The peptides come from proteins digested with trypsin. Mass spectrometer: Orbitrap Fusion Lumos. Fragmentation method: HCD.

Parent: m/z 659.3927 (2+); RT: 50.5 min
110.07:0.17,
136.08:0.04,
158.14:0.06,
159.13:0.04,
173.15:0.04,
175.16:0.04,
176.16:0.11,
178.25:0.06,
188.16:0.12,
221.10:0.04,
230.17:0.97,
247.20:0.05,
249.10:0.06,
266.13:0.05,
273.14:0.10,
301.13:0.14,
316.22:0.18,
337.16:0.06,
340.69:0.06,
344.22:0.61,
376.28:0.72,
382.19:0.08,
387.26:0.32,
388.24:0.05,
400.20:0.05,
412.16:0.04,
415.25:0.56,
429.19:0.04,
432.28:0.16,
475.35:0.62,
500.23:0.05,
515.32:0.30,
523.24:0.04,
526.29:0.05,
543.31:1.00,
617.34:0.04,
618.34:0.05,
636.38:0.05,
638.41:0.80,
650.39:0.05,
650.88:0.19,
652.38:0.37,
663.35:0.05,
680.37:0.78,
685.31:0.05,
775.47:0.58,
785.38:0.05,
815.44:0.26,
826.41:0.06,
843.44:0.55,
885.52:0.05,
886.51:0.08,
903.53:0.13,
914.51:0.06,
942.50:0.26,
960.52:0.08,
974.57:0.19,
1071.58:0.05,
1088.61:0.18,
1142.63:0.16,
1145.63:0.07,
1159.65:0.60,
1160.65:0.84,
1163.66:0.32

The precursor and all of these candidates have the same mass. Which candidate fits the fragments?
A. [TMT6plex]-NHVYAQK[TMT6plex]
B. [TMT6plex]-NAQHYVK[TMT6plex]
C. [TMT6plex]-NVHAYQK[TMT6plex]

The answer is B, [TMT6plex]-NAQHYVK[TMT6plex].

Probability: 0.99
Fragment matches: 376.28 [y1], 475.35 [y2], 638.41 [y3], 775.47 [y4], 388.24 [y4++], 903.53 [y5], 974.57 [y6], 344.22 [b1], 415.25 [b2], 543.31 [b3], 680.37 [b4], 340.69 [b4++], 843.44 [b5], 942.50 [b6], 886.51 [y5-NH3], 526.29 [b3-NH3], 663.35 [b4-NH3], 826.41 [b5-NH3], 316.22 [a1], 387.26 [a2], 515.32 [a3], 652.38 [a4], 815.44 [a5], 914.51 [a6], 650.39 [parent-H2O++], 650.88 [parent-NH3++], 266.13 [internal-QH], 273.14 [internal-HY-CO], 301.13 [internal-HY], 337.16 [internal-AQH], 400.20 [internal-HYV], 429.19 [internal-QHY], 500.23 [internal-AQHY], 110.07 [imm H], 136.08 [imm Y], 230.17 [intact tag]